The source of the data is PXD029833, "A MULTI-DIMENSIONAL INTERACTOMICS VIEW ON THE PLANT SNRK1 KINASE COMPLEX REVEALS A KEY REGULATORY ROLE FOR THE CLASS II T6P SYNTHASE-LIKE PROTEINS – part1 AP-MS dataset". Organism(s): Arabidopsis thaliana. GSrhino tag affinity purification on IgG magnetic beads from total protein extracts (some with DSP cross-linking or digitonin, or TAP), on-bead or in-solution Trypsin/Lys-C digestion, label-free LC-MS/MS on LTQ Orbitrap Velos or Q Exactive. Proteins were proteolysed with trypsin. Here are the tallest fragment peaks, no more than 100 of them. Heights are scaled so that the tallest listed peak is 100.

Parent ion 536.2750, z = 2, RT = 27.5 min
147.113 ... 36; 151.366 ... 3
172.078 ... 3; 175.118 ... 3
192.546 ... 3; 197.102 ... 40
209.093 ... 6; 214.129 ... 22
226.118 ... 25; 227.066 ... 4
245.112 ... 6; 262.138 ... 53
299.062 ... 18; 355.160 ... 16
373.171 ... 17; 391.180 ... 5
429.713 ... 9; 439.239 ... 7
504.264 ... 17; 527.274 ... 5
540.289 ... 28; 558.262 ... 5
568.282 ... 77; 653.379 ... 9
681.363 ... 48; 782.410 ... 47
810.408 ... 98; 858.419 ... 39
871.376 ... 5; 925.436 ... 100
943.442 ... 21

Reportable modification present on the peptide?
No, none.

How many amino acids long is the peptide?
9 residues in total.

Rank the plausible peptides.
GRPQELEDK
Probability correct: 99%
Also possible: none in contention

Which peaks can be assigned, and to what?
147.113  y1
197.102  b2-NH3
214.129  b2
226.118  PQ internal
245.112  y2-NH3
262.138  y2
355.160  PQE internal
373.171  y3-H2O
391.180  y3
429.713  y7++
439.239  b4
504.264  y4
540.289  a5
568.282  b5
681.363  b6
782.410  a7
810.408  b7
858.419  y7
925.436  b8

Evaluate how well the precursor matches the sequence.
By calculation the m/z is 536.2751, which means an error of -0.2 ppm.

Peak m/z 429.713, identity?
That's y7++ at m/z 429.713, in other words the last 7 residues (PQELEDK), charge 2+.

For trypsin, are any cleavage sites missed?
No missed cleavages.